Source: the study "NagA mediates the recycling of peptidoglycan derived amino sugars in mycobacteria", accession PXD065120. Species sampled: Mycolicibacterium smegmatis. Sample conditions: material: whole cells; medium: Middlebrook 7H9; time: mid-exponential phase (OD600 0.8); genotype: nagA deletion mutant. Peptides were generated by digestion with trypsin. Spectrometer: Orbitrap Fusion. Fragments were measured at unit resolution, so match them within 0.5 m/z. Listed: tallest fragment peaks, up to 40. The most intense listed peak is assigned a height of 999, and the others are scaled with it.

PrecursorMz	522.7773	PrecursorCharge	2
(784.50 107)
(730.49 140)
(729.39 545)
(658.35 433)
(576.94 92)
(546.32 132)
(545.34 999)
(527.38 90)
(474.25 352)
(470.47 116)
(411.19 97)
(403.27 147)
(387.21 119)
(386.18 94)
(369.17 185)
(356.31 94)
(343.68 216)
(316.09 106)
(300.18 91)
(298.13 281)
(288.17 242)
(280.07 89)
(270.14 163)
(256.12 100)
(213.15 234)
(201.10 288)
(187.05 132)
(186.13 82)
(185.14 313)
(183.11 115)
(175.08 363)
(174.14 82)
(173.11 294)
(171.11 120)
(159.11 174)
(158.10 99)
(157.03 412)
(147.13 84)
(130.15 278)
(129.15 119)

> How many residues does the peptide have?
The peptide is 9 residues long.

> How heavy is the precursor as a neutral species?
1043.540 Da, calculated as (m/z − 1.00728) × 2.

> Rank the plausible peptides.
{"EWAIAALDR": "99%"}

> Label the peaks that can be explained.
- y5+, 545.34
- y7+, 729.39
- y6+, 658.35
- y1-H2O+, 157.03
- y1+, 175.08
- y4+, 474.25
- b2-H2O+, 298.13
- a2+, 288.17
- b3-H2O+, 369.17
- imm W, 159.11
- y3+, 403.27
- y7+ isotope, 730.49
- y5+ isotope, 546.32
- b3+, 387.21
- b2+, 316.09
- y3-NH3+, 386.18

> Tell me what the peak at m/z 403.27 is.
m/z 403.27 corresponds to y3+, i.e. the last 3 residues (LDR), charge 1+.

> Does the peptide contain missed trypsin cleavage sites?
No, none.

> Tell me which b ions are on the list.
b2 and b3.

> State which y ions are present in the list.
y1, y3, y4, y5, y6 and y7.